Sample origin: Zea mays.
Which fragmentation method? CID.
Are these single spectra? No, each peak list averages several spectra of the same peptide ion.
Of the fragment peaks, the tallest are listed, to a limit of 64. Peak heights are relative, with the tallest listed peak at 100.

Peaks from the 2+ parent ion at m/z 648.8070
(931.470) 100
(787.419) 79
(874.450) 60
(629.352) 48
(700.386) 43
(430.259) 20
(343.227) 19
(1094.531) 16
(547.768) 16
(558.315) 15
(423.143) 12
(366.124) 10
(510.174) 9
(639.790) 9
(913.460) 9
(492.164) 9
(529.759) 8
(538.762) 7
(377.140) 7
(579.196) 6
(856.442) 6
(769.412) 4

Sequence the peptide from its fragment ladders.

The precursor at m/z 648.8070 with charge 2+ has a neutral mass of 1295.599 Da.

y series, C-terminal end first, starting from the mass of water plus a proton (19.018):
y ion 343.227: +324.209 = a gap that this step does not resolve
y ion 430.259: +87.032 = S
y ion 558.315: +128.056 = Q
y ion 629.352: +71.037 = A
y ion 700.386: +71.034 = A
y ion 787.419: +87.033 = S
y ion 874.450: +87.031 = S
y ion 931.470: +57.020 = G
y ion 1094.531: +163.061 = Y
Gap between the last y ion and the whole peptide (MH+): 202.08 = a gap that fits A + M, or C + V, or D + S, or T + T (order open)

b series, read from the N-terminus, starting from a proton (1.007):
b ion 366.124: +365.117 = a gap that this step does not resolve
b ion 423.143: +57.019 = G
b ion 510.174: +87.031 = S

Combined: <gap 202.08>YGSSAAQS<gap 324.209>. These steps give only the mass of each gap.

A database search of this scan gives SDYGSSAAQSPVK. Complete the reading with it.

- SD: calculated 202.059, observed 202.08
- PVK: calculated 324.216, observed 324.209
Total: 1295.599 Da calculated, 1295.599 Da from the precursor.

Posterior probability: 99%
Annotated peaks: 343.227 is y3 | 366.124 is b3 | 423.143 is b4 | 430.259 is y4 | 492.164 is b5-H2O | 510.174 is b5 | 538.762 is y11-H2O^2 | 547.768 is y11^2 | 558.315 is y5 | 579.196 is b6-H2O | 629.352 is y6 | 639.790 is precursor-H2O^2 | 700.386 is y7 | 769.412 is y8-H2O | 787.419 is y8 | 856.442 is y9-H2O | 874.450 is y9 | 913.460 is y10-H2O | 931.470 is y10 | 1094.531 is y11